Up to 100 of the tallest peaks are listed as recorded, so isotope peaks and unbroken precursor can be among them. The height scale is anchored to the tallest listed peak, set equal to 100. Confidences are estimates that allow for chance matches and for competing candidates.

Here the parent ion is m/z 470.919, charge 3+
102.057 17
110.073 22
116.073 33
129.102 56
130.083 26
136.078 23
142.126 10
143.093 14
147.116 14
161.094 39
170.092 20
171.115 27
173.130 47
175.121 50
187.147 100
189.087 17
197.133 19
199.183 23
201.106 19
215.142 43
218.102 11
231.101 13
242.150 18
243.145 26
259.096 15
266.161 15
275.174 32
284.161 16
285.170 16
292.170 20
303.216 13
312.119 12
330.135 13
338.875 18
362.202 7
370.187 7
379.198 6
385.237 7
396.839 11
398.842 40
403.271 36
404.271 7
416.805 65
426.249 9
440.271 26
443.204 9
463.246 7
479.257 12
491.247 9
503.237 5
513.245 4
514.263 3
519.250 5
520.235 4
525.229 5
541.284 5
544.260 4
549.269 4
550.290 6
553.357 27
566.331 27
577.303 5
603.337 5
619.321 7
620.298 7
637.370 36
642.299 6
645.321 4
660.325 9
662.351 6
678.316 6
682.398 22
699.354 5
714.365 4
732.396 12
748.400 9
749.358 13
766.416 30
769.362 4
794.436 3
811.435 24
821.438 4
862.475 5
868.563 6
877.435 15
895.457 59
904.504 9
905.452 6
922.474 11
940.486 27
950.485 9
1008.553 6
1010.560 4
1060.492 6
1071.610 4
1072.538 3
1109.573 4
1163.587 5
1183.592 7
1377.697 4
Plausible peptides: {"TSITLEEAYKGAK": "99%"}
Mods: none; Elemental formula: C62H103N15O22; Theoretical neutral mass: 1409.7402 Da; Share of listed intensity explained: 27%; Cleavages seen: 10 of 12; Source protein: Chaperone protein DnaJ 1 (dnaJ1, Q8NNB4); Position in protein: 124-136; Species: Corynebacterium glutamicum
Interpreted peaks: 129.102 y1-H2O, 136.078 imm Y, 147.116 y1, 161.094 a2, 189.087 b2, 275.174 y3, 284.161 b3-H2O, 403.271 y4, 404.271 y4 isotope, 566.331 y5, 603.337 y11-NH3(2+), 637.370 y6, 748.400 y7-H2O, 766.416 y7, 877.435 y8-H2O, 895.457 y8, 1008.553 y9, 1109.573 y10

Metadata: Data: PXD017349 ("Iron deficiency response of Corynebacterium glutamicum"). The sample material stems from Corynebacterium glutamicum ATCC 13032. Recorded for this sample: strain: ATCC 13032; genotype: wild type; material: cells; medium: glucose minimal medium; time: late exponential phase; treatment: regular iron; dose: 36 µM iron. Proteins were subjected to digestion with trypsin. The instrument used was TripleTOF 6600.